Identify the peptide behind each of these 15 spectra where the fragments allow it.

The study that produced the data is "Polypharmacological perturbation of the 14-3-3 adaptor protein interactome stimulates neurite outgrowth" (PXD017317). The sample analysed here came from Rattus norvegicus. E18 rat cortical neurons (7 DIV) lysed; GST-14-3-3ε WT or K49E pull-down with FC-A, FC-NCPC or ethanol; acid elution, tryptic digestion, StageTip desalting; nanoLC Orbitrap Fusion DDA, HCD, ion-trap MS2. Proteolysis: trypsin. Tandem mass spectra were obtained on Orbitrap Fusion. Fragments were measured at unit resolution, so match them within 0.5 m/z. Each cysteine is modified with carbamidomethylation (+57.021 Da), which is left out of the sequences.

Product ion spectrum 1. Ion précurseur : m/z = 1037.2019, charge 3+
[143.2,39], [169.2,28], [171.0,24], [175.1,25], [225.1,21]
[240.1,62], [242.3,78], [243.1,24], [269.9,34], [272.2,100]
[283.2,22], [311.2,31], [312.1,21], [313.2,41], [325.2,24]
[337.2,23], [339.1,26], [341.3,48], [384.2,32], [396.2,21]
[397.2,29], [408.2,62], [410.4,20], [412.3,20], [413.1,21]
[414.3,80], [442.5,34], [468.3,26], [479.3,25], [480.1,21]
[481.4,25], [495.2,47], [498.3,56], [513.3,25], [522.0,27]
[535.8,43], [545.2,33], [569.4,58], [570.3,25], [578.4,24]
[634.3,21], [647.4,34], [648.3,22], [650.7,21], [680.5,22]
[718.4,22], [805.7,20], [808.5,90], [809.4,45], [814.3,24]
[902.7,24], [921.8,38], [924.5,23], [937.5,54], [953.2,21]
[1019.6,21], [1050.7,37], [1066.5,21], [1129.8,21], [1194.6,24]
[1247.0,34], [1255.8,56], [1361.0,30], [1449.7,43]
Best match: AVAVATPAPAAPAAVSAAATPSAQEEPAAAPEPR at M+1
ID confidence: high, 85%
Bond coverage: 13 of 33 | Measured neutral mass: 3108.584 Da (M+1 peak) | Stretches of unproven order: A1-A3, P7-T20, P21-A23, P27-A29, P31-E32
Fragment ions:
143.2  a2+
175.1  y1+
242.3  b3+
272.2  y2+
341.3  b4+
412.3  b5+
481.4  y4-NH3+
498.3  y4+
513.3  b6+
569.4  y5+
570.3  y5+ isotope
808.5  y8+
809.4  y8+ isotope
937.5  y9+
1066.5  y10+
1194.6  y11+
1449.7  y14+

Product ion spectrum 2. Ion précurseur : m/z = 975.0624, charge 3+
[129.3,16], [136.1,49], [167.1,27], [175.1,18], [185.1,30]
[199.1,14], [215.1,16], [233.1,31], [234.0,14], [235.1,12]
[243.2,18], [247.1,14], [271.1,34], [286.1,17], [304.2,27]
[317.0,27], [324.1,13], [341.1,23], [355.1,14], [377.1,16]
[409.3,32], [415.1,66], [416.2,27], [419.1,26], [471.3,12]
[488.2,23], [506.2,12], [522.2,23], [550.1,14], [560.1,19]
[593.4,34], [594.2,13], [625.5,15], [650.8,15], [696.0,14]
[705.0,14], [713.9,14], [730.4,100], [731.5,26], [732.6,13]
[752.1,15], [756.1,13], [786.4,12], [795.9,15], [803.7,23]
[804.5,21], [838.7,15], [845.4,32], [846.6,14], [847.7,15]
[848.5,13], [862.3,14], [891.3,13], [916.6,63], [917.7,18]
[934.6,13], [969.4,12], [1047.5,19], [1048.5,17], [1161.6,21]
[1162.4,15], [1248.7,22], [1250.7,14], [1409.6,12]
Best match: EMDGMDSGGVYSSPTCSN[Deamidated]MADHALSFR
ID confidence: low, 55%
Competing matches: EMDGMDSGGVYSSPTCSNMADHALSFR at M+1 - very low, 35%
The 1 Da shift has two readings: isotope or deamidation.
Measured neutral mass: 2922.165 Da
Fragment ions under the best match:
136.1  immonium Y
175.1  y1+
233.1  a2+
243.2  b2-H2O+
304.2  y2-H2O+
409.3  y3+
415.1  b4-H2O+
522.2  y4+
593.4  y5+
594.2  y5+ isotope
625.5  y11++
730.4  y6+
731.5  y6+ isotope
756.1  y13++
845.4  y7+
862.3  b9-H2O+
891.3  y16++
916.6  y8+
917.7  y8+ isotope
969.4  precursor-H2O+++
1047.5  y9+
1409.6  y12+

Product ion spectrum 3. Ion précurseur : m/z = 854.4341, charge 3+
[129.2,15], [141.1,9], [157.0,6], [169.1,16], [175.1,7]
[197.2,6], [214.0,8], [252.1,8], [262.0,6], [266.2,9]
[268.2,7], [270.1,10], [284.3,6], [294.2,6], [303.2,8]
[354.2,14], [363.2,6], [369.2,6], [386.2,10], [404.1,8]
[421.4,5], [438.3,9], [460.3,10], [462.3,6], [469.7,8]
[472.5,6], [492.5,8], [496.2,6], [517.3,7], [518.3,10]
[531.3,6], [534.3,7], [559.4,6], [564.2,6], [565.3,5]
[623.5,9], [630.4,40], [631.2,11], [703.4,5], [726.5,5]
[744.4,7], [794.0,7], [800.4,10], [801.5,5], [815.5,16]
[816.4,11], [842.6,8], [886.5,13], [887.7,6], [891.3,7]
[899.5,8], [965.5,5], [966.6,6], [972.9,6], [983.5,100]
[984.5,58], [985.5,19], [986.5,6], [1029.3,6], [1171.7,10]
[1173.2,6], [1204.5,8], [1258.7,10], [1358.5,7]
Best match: SSGATPVSGPPPPAVSSTPAGQPTAVSR at M+1
ID confidence: high, 85%
Bond coverage: 10 of 27 | Measured neutral mass: 2560.280 Da (M+1 peak) | Stretches of unproven order: S1-A4, P6-G9, P13-V15, S17-T18, G21-Q22, P23-R28
Fragment ions:
214.0  b3-H2O+
303.2  b4+
386.2  b5-H2O+
404.1  b5+
492.5  y10++
518.3  b12++
630.4  y6+
631.2  y6+ isotope
744.4  b9+
815.5  y8+
816.4  y8+ isotope
886.5  y9+
965.5  y10-H2O+
983.5  y10+
984.5  y10+ isotope
1171.7  y12+
1258.7  y13+

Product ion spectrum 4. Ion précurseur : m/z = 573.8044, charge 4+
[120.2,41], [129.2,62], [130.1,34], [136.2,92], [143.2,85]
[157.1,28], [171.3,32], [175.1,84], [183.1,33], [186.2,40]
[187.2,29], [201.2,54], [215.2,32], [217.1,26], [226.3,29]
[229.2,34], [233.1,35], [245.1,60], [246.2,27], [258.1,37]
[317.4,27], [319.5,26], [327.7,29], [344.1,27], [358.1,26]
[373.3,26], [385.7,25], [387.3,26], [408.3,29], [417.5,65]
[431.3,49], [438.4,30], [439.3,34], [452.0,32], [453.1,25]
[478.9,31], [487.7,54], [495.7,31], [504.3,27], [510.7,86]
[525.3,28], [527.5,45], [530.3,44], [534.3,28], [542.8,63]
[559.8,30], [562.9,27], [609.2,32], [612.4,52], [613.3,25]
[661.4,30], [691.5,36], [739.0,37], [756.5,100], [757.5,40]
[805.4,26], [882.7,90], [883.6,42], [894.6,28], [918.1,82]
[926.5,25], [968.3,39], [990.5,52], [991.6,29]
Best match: IDEVAPMRFELPHGSPQLVR at M+1
ID confidence: very high, 99%
Bond coverage: 10 of 19 | Measured neutral mass: 2291.188 Da (M+1 peak) | Stretches of unproven order: I1-D2, P6-F9, E10-L11, P12-H13, G14-S15, P16-Q17, L18-V19
Fragment ions:
120.2  immonium F
157.1  y1-H2O+
175.1  y1+
201.2  a2+
229.2  b2+
358.1  b3+
387.3  y3+
530.3  b9++
612.4  y5+
613.3  y5+ isotope
756.5  y7+
757.5  y7+ isotope
882.7  y15++
918.1  y16++
990.5  y9+
991.6  y9+ isotope

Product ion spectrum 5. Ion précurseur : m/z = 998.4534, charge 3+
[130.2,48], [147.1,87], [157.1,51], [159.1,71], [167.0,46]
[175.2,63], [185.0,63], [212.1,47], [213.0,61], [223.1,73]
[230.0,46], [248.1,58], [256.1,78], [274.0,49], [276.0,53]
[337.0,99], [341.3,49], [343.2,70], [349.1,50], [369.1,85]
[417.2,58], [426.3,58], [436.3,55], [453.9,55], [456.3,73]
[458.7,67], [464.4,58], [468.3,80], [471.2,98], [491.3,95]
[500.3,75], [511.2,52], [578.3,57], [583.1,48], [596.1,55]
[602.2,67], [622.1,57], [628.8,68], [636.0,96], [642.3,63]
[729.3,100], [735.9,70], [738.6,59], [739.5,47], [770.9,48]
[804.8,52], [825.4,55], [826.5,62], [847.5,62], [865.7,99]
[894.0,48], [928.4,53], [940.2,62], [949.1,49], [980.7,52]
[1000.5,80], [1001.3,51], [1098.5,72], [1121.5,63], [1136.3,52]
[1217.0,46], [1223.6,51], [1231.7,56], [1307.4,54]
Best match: WSLASLPSSGYGTNTPSSTVSSSCSSQEK at M+1
ID confidence: high, 90%
Competing matches: WSLASLPSSGYGTN[Deamidated]TPSSTVSSSCSSQEK - very low, 5%
The 1 Da shift has two readings: isotope or deamidation.
Bond coverage: 8 of 28 | Measured neutral mass: 2992.338 Da (M+1 peak) | Stretches of unproven order: W1-G12, T13-T15, P16-T19, V20-S22, S23-C24, S26-Q27
Fragment ions under the best match:
147.1  y1+
159.1  immonium W
276.0  y2+
491.3  y4+
578.3  y5+
735.9  y14++
825.4  y7+
894.0  y17++
1098.5  y10+

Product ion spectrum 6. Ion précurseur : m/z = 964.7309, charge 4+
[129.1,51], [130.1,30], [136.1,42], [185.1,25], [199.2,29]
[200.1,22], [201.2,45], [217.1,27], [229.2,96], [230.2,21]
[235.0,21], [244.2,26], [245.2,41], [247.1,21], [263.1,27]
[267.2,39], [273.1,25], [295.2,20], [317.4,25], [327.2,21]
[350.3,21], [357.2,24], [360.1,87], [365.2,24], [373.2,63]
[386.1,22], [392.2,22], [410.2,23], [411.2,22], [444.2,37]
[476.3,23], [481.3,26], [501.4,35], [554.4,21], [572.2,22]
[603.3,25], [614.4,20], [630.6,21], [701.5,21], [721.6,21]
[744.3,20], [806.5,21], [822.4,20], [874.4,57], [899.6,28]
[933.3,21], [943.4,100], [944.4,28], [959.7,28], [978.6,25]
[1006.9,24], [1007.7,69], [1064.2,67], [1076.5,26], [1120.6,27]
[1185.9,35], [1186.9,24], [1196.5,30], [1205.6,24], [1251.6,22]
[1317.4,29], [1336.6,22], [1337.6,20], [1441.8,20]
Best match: IDMYADGTQDLMMMIIGAPFKAPQ[Deamidated]EKEESLALAVK
ID confidence: low, 50%
Competing matches: IDMYADGTQDLMMMIIGAPFKAPQEKEESLALAVK at M+1 - very low, 10%
The 1 Da shift has two readings: isotope or deamidation.
Measured neutral mass: 3854.894 Da
Fragment ions under the best match:
129.1  y1-H2O+
136.1  immonium Y
201.2  a2+
229.2  b2+
317.4  y3+
360.1  b3+
501.4  y5+
614.4  y6+
701.5  y7+
943.4  y17++
959.7  y9+
1007.7  y19++
1064.2  y20++
1120.6  y21++
1185.9  y22++
1205.6  b11-H2O+
1251.6  y23++
1317.4  y24++
1336.6  b12-H2O+

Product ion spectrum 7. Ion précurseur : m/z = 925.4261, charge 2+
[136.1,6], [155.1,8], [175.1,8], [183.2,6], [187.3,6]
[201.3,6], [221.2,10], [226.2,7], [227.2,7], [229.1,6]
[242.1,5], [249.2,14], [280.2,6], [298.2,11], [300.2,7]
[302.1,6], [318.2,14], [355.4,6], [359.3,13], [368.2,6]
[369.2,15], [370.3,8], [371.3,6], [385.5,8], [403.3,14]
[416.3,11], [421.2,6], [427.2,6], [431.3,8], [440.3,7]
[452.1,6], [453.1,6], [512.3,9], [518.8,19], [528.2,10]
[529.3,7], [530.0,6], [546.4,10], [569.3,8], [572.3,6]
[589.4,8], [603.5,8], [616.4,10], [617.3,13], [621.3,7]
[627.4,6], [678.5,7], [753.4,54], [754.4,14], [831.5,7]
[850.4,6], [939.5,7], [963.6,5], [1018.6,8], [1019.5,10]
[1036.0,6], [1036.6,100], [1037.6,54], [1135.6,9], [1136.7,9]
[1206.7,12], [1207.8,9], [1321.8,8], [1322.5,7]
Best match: TFS[Phospho]LDAVPADHSLGPSR
ID confidence: moderate, 80%
Competing matches: T[Phospho]FSLDAVPADHSLGPSR - very low, 15%
Positional isomers that this scan does not fully resolve.
Measured neutral mass: 1848.838 Da
Fragment ions under the best match:
175.1  y1+
221.2  a2+
249.2  b2+
318.2  b3-H3PO4+
359.3  y3+
416.3  y4+
431.3  b4-H3PO4+
512.3  y5-NH3+ or b4-NH3+
518.8  y10++
546.4  b5-H3PO4+
616.4  y6+
617.3  b6-H3PO4+
753.4  y7+
754.4  y7+ isotope
850.4  y8-H2O+
939.5  y9+
1018.6  y10-H2O+
1019.5  y10-NH3+
1036.6  y10+
1037.6  y10+ isotope
1135.6  y11+
1136.7  b11-H3PO4+
1206.7  y12+
1207.8  y12+ isotope
1321.8  y13+

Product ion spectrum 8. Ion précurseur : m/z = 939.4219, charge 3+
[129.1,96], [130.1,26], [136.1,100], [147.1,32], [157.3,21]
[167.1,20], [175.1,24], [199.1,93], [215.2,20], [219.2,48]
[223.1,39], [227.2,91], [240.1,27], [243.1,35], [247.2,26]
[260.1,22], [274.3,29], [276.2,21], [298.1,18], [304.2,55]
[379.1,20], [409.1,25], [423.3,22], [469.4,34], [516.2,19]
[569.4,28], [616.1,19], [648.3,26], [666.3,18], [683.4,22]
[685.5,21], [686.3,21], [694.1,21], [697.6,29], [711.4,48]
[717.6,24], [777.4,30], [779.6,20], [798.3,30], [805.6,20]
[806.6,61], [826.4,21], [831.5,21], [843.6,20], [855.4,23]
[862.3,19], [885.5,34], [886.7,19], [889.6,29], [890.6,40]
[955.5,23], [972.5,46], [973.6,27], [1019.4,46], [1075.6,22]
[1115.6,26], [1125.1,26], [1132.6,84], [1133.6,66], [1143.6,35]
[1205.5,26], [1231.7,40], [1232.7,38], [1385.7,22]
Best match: KIGSM[Oxidation]DELEEGESYVCSSDNFFKK at M+1
ID confidence: very high, 99%
Bond coverage: 13 of 23 | Measured neutral mass: 2815.244 Da (M+1 peak) | Stretches of unproven order: K1-D6, L8-E9, E10-G11, E12-S13, F21-K23
Fragment ions:
129.1  y1-H2O+
136.1  immonium Y
147.1  y1+
516.2  b5-NH3+
569.4  y4+
648.3  b6+
666.3  y5-NH3+
683.4  y5+
711.4  b13++
777.4  b7+
798.3  y6+
885.5  y7+
972.5  y8+
973.6  y8+ isotope
1019.4  b9+
1075.6  y18-H2O++
1132.6  y9+
1133.6  y9+ isotope
1205.5  b11+
1231.7  y10+
1232.7  y10+ isotope

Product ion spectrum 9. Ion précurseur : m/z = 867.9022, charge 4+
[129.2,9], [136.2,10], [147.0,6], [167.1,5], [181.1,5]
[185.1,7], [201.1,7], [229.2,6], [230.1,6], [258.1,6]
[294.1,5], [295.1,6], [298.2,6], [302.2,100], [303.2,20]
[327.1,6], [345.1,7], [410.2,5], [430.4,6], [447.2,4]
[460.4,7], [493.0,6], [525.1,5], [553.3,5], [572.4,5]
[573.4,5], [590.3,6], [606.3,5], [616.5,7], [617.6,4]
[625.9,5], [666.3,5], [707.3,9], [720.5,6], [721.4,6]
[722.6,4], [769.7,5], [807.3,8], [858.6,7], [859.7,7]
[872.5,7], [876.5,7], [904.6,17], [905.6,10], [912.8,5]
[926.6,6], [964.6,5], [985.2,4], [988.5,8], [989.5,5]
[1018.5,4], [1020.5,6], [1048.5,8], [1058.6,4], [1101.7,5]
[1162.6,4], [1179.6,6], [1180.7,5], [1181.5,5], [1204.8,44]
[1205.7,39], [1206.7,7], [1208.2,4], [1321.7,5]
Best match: ASGAYRDTPEMAAQSPCSIPSQGSNPSFLSTPR at M+1
ID confidence: moderate, 75%
Competing matches: ASGAYRDTPEMAAQ[Deamidated]SPCSIPSQGSNPSFLSTPR - very low, 10%; ASGAYRDTPEMAAQSPCSIPSQ[Deamidated]GSNPSFLSTPR - very low, 5%
The 1 Da shift has two readings: isotope or deamidation.
Measured neutral mass: 3467.580 Da (M+1 peak)
Fragment ions under the best match:
136.2  immonium Y
573.4  y5+
590.3  b11++
606.3  b6+
625.9  b12++
720.5  y6+
721.4  b7+
807.3  y7+
904.6  y8+
905.6  y8+ isotope
988.5  b19-H2O++
1018.5  y9+
1048.5  b10+
1179.6  b11+
1180.7  b11+ isotope
1321.7  b13+

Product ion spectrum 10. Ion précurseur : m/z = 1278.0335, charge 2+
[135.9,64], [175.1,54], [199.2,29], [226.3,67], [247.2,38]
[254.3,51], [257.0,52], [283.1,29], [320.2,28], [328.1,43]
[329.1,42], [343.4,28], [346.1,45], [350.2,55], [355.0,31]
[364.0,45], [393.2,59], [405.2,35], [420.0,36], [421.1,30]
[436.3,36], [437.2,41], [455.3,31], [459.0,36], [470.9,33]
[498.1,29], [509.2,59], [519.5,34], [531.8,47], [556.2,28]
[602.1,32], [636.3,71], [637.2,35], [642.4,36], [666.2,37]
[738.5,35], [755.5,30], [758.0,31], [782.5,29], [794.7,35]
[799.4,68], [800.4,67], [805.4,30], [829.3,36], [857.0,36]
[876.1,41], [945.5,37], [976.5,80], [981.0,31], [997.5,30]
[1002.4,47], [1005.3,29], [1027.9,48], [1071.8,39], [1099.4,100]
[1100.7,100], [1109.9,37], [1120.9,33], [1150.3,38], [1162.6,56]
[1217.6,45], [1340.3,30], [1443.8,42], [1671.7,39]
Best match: YGVAGAEYWDNNDGQDYSLTCR at M+1
ID confidence: moderate, 80%
Competing matches: YGVAGAEYWDN[Deamidated]NDGQDYSLTCR - very low, 5%
The 1 Da shift has two readings: isotope or deamidation.
Measured neutral mass: 2554.052 Da (M+1 peak)
Fragment ions under the best match:
175.1  y1+
320.2  b3+
436.3  y3+
519.5  b6+
636.3  y5+
637.2  y5+ isotope
782.5  y6-NH3+
799.4  y6+
997.5  b9+
1099.4  y9+

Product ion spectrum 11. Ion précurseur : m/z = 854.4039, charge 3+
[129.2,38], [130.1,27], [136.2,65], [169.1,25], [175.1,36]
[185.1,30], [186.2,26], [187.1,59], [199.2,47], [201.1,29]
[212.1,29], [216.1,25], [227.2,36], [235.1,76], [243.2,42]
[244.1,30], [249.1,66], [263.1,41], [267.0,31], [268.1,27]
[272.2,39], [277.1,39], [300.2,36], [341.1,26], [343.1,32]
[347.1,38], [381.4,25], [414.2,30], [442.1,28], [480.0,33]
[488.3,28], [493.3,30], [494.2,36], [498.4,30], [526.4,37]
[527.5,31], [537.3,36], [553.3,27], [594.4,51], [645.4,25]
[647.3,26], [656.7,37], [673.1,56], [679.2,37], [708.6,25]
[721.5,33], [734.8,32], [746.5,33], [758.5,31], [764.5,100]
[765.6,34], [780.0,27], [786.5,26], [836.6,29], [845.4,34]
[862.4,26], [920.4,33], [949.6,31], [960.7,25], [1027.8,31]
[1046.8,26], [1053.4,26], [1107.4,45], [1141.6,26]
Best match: RNSPAFLST[Phospho]DLGDEDVGLGPPAPR
ID confidence: low, 50%
Competing matches: RNSPAFLS[Phospho]TDLGDEDVGLGPPAPR - low, 45%
Positional isomers that this scan does not fully resolve.
Measured neutral mass: 2560.190 Da
Fragment ions under the best match:
129.2  a1+
136.2  b2++
175.1  y1+
243.2  a2+
272.2  y2+
341.1  b3-NH3+
343.1  y3+
526.4  b5+
537.3  y5+
594.4  y6+
645.4  a6+
746.5  y8-H2O+
764.5  y8+
765.6  y8+ isotope
786.5  b7+
845.4  y16++ or y9-H2O+
1107.4  y11+

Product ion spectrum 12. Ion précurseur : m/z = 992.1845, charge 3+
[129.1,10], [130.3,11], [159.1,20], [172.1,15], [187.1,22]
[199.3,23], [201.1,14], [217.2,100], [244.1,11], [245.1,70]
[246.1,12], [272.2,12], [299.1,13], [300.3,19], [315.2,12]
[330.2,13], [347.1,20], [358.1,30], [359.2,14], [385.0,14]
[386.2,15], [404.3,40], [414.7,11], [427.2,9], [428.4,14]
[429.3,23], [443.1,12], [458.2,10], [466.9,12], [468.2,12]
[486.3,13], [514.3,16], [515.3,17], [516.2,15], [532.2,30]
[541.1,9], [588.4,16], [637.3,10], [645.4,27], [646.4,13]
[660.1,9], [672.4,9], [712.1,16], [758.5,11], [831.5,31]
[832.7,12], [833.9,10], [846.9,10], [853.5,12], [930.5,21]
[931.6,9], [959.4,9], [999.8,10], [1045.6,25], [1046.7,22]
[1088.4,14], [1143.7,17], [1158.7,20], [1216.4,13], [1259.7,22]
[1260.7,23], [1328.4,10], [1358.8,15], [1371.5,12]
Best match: MLLADQGQSWKEEVVTIDVWLQGSLK at M+1
ID confidence: high, 90%
Bond coverage: 14 of 25 | Measured neutral mass: 2973.532 Da (M+1 peak) | Stretches of unproven order: M1-L2, D5-Q6, G7-V14, S24-K26
Fragment ions:
129.1  y1-H2O+
159.1  immonium W
217.2  a2+
245.1  b2+
330.2  a3+ or y3-NH3+
347.1  y3+
358.1  b3+
404.3  y4+
429.3  b4+
514.3  y5-H2O+
515.3  y5-NH3+
532.2  y5+
645.4  y6+
646.4  y6+ isotope
672.4  b6+
831.5  y7+
930.5  y8+
931.6  y8+ isotope
1045.6  y9+
1158.7  y10+
1259.7  y11+
1358.8  y12+

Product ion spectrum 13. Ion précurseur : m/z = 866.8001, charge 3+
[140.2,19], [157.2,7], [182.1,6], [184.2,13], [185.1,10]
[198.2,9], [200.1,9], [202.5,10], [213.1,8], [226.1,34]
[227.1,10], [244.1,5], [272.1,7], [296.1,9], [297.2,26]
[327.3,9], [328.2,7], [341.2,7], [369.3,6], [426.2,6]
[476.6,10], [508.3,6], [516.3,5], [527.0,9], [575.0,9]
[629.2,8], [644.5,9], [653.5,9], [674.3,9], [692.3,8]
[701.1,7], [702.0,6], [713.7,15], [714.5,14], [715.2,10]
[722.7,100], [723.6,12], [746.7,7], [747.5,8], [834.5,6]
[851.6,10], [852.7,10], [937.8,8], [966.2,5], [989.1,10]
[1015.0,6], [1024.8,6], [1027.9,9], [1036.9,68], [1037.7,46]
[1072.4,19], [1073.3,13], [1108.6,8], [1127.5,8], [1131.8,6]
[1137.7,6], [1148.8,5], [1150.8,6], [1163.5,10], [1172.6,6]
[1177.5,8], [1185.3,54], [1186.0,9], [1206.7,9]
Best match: QTPQAPTGLMEPPTPVTPVVQRPR at M+1
ID confidence: high, 85%
Bond coverage: 10 of 23 | Measured neutral mass: 2597.378 Da (M+1 peak) | Stretches of unproven order: Q1-P3, P6-T7, G8-L9, M10-E11, P13-T14, P15-T17, P18-R22, P23-R24
Fragment ions:
157.2  y1-H2O+
213.1  b2-NH3+
272.1  y2+
327.3  b3+
426.2  y7++
508.3  b5-H2O+
575.0  y10++
674.3  y12++
722.7  y13++
834.5  y7-NH3+
851.6  y7+
852.7  y15++
937.8  y17++
1036.9  y19++
1072.4  y20++
1131.8  y10-NH3+
1148.8  y10+
1163.5  b22++

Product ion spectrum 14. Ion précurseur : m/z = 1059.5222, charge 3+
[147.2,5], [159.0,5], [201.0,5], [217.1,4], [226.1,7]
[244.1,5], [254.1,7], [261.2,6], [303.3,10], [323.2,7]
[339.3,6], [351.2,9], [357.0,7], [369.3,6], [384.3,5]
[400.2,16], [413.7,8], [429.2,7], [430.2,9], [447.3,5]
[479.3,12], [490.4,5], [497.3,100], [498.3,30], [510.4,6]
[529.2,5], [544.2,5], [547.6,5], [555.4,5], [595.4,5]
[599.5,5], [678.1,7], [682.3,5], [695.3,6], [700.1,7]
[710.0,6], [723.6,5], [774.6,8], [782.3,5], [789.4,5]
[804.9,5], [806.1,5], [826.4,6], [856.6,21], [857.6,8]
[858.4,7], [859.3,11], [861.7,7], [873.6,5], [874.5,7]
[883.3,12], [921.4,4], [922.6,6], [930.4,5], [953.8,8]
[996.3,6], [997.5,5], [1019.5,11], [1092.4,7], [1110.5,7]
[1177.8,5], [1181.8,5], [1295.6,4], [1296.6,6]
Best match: ALIDM[Oxidation]YSEGLADLNEMFILYPFDPPGVK at M+2
ID confidence: high, 90%
Bond coverage: 8 of 27 | Measured neutral mass: 3175.545 Da (M+2 peak) | Stretches of unproven order: A1-G9, L10-D12, L13-L19, P21-D23, G26-V27
Fragment ions:
147.2  y1+
303.3  y3+
400.2  y4+
479.3  y5-H2O+
497.3  y5+
498.3  y5+ isotope
856.6  y8+
857.6  y8+ isotope
921.4  b8-H2O+
996.3  b9+
997.5  b9+ isotope
1019.5  y9+
1295.6  b12+

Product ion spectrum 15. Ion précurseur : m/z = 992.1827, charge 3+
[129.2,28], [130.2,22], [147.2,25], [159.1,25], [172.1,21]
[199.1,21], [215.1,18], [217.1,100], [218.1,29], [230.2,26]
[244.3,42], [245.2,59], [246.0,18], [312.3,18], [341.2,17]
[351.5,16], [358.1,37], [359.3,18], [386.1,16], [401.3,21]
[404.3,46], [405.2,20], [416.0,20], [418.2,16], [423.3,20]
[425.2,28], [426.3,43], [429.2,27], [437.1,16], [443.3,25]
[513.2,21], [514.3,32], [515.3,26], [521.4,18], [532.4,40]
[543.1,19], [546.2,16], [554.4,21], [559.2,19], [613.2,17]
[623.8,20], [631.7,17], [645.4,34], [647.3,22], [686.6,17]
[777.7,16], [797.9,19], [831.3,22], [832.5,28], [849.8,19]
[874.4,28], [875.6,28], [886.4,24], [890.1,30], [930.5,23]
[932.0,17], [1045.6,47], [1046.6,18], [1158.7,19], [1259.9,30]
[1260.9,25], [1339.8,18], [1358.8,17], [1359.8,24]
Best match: MLLADQGQSWKEEVVTIDVWLQGSLK at M+1
ID confidence: high, 85%
Bond coverage: 13 of 25 | Measured neutral mass: 2973.526 Da (M+1 peak) | Stretches of unproven order: M1-L2, D5-V14, G23-L25
Fragment ions:
129.2  y1-H2O+
147.2  y1+
159.1  immonium W
217.1  a2+
245.2  b2+
358.1  b3+
401.3  a4+
404.3  y4+
429.2  b4+
514.3  y5-H2O+
532.4  y5+
645.4  y6+
831.3  y7+
930.5  y8+
1045.6  y9+
1046.6  y9+ isotope
1158.7  y10+
1259.9  y11+
1260.9  y11+ isotope
1358.8  y12+